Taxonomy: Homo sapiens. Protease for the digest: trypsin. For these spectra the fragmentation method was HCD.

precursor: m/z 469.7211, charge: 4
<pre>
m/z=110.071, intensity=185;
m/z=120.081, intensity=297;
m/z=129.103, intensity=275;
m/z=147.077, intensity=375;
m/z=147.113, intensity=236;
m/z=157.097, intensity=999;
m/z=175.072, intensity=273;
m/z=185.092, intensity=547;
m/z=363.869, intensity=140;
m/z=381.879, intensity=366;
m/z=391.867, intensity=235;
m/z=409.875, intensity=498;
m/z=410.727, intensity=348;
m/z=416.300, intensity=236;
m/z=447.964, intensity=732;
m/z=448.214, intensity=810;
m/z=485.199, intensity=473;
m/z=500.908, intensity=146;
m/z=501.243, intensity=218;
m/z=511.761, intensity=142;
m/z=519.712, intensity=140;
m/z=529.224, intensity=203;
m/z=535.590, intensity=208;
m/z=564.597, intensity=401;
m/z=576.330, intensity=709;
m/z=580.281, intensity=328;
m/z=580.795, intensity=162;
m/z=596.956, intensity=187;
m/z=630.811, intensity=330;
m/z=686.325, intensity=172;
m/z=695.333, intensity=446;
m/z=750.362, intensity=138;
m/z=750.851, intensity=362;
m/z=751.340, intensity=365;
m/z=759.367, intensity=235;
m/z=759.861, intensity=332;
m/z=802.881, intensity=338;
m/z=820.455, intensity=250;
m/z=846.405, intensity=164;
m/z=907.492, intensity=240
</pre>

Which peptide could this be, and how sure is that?
SPSSQETHDSPFC(+57.02)LRK (near certain, 99%)

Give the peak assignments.
157.097  a2
448.214  y15^4+ isotope
447.964  y15^4+
576.330  y4
185.092  b2
485.199  b9^2+
695.333  y11^2+
564.597  y14^3+
147.077  SS-CO internal
750.851  y12-NH3^2+
410.727  y6^2+
802.881  y13^2+
630.811  y10^2+
580.281  y9^2+
120.081  immonium F
129.103  y1-H2O
175.072  SS internal
820.455  y6
907.492  y7
416.300  y3
147.113  y1
759.367  y12^2+
535.590  y13^3+
529.224  PSSQE internal
596.956  y15^3+
110.071  immonium H
686.325  y11-H2O^2+
846.405  y14^2+
511.761  y8^2+
519.712  b10-H2O^2+
750.362  y12-H2O^2+